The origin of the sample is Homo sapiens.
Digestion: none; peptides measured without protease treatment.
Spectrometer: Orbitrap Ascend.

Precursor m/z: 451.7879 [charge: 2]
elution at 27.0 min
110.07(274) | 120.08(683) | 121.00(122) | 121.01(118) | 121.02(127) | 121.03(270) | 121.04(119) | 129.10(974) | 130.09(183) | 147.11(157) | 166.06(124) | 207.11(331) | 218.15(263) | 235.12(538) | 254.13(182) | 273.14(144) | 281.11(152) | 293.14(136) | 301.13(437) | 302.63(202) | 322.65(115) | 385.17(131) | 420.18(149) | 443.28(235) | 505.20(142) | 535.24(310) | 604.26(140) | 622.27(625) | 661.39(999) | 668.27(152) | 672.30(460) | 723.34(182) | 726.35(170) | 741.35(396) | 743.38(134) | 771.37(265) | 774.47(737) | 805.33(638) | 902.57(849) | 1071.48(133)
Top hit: KLSGSLVAK
Confidence: 0.95
Competing matches: none in contention
Modified residues: none
Mass error: +1.7 ppm
Backbone bonds with an ion: 4 of 8
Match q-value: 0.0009
Organism: Homo sapiens
Order not shown by the fragments: S3-V7
Annotated peaks: 147.11 -> y1 | 218.15 -> y2 | 661.39 -> y7 | 774.47 -> y8 | 129.10 -> y1-H2O | 130.09 -> y1-NH3 | 443.28 -> precursor-NH3++ | 902.57 -> precursor